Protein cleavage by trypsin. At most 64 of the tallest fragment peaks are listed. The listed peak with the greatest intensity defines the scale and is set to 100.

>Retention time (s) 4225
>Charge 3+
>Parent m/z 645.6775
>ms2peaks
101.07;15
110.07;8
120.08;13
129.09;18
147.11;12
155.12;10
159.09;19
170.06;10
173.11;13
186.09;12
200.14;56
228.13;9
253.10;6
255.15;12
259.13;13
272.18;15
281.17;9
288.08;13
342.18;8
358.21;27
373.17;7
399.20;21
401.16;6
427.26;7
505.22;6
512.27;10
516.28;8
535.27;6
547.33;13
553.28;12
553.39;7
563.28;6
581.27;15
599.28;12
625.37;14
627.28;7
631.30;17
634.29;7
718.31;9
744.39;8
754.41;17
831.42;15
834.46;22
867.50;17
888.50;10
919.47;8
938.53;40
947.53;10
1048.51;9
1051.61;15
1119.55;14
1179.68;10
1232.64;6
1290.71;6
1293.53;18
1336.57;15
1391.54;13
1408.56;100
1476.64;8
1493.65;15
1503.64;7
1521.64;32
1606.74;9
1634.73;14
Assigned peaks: y3 +HDK 399.20, y5 +LI 625.37, y6 +E 754.41, y7 +I 867.50, y8 +A 938.53, y9 +I 1051.61, y10 +Q 1179.68, b2 +NI 228.13, y11-NH3 1290.71, a2 200.14, int(DDG) 288.08, immonium Q 101.07, immonium H 110.07
Plausible peptides:
  NIDDGIQQIAIELIHDK, probability 99%
Modified residues: none
Elemental formula: C84H139N23O29
Mass error: -0.1 ppm
Explained intensity: 26%
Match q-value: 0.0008
Observed mass: 1934.011 Da